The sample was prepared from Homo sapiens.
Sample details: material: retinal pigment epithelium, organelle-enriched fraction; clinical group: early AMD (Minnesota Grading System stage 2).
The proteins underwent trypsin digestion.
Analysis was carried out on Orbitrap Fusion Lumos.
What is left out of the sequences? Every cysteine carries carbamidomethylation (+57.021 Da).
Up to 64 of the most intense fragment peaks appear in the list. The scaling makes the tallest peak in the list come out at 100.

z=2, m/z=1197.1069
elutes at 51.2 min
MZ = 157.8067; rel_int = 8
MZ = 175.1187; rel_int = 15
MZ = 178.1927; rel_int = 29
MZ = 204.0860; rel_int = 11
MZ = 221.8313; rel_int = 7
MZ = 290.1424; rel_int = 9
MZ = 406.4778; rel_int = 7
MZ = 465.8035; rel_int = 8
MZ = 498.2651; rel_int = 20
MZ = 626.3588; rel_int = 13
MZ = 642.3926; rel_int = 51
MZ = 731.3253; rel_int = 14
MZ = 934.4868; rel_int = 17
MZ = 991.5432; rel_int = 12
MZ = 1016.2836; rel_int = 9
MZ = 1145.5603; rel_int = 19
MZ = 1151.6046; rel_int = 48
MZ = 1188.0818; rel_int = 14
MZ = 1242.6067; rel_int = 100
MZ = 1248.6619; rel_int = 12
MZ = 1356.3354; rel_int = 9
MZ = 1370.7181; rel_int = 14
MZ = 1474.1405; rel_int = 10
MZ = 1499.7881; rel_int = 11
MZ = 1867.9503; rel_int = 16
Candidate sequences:
1. GPEELPTGNKKPPGFLPTNEDR, probability 90%
Modified residues: none; Formula: C105H165N29O35; Calculated mass: 2392.2023 Da; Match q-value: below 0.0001; Organism: Homo sapiens; Measured neutral mass: 2392.199 Da
Peak identities: 1242.6067 [y11]; 1151.6046 [b11]; 498.2651 [int PTGNK]; 1145.5603 [y10]; 934.4868 [y17++]; 1867.9503 [y17]; 175.1187 [y1]; 1370.7181 [y12]; 731.3253 [y6]; 1188.0818 [p-H2O++]; 626.3588 [int PTGNKK]; 1248.6619 [b12]; 290.1424 [y2]